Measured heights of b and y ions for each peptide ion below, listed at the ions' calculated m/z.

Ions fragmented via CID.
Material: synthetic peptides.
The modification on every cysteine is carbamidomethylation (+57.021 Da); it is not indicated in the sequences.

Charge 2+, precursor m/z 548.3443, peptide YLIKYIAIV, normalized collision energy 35
	489.805,1.00 "b8^2"
	865.518,0.58 "b7"
	978.602,0.45 "b8"
	819.534,0.26 "y7"
	433.263,0.19 "b7^2"
	277.155,0.18 "b2"
	794.481,0.17 "b6"
	231.170,0.08 "y2"
	706.450,0.07 "y6"
	518.334,0.06 "b4"
	302.207,0.05 "y3"
	390.239,0.04 "b3"
	415.292,0.02 "y4"
	681.397,0.01 "b5"
	578.355,0.01 "y5"
	353.729,0.01 "y6^2"
	341.202,0.01 "b5^2"
	410.271,0.01 "y7^2"
	932.618,0.01 "y8"

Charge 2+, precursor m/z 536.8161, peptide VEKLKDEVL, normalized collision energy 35
	471.269,1.00 "b8^2"
	713.419,0.73 "b6"
	422.761,0.56 "y7^2"
	844.514,0.45 "y7"
	716.419,0.38 "y6"
	842.462,0.30 "b7"
	229.118,0.28 "b2"
	470.297,0.22 "b4"
	603.335,0.20 "y5"
	941.530,0.19 "b8"
	487.282,0.17 "y8^2"
	357.213,0.14 "b3"
	598.392,0.10 "b5"
	360.213,0.07 "y3"
	421.735,0.06 "b7^2"
	231.170,0.06 "y2"
	973.556,0.03 "y8"
	475.240,0.02 "y4"
	235.652,0.01 "b4^2"
	299.700,0.01 "b5^2"

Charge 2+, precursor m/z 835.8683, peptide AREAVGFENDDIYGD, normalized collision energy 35
	1317.607,1.00 "b12"
	740.839,0.70 "b13^2"
	731.383,0.46 "b7"
	769.350,0.37 "b14^2"
	527.294,0.33 "b5"
	354.130,0.29 "y3"
	1144.443,0.26 "y10"
	860.426,0.20 "b8"
	940.353,0.20 "y8"
	1204.523,0.15 "b11"
	659.307,0.13 "b12^2"
	1089.496,0.12 "b10"
	428.225,0.11 "b4"
	974.469,0.10 "b9"
	1243.511,0.10 "y11"
	811.310,0.08 "y7"
	602.765,0.08 "b11^2"
	584.315,0.07 "b6"
	1087.422,0.05 "y9"
	357.188,0.03 "b3"
	467.214,0.03 "y4"
	697.268,0.03 "y6"
	582.241,0.03 "y5"
	1443.591,0.03 "y13"
	800.350,0.02 "y14^2"
	1480.670,0.02 "b13"
	1314.548,0.02 "y12"
	545.252,0.01 "b10^2"
	366.195,0.01 "b7^2"
	1537.692,0.01 "b14"